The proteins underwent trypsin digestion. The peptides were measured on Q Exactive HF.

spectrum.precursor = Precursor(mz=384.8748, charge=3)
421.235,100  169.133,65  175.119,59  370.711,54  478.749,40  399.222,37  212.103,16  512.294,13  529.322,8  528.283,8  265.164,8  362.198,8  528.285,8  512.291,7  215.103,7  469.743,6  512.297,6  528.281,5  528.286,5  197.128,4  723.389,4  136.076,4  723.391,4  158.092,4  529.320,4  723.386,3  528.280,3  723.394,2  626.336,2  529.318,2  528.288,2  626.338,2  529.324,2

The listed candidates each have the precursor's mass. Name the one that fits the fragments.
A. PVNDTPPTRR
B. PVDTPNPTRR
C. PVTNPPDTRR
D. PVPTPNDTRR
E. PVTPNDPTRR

Answer: B
Counting the matched b and y ions gives 6 for A, 8 for B, 4 for C, 4 for D and 6 for E.

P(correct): 99%
Ion assignments: y1 175.119, y4 529.320, y4²⁺ 265.164, y6²⁺ 370.711, y7²⁺ 421.235, y8²⁺ 478.749, y9²⁺ 528.283, b2 197.128, y1-NH3 158.092, y4-NH3 512.294, y5-NH3 626.336, y6-NH3 723.389, y6-NH3²⁺ 362.198, y8-H2O²⁺ 469.743, a2 169.133, internal-PN 212.103, internal-VD 215.103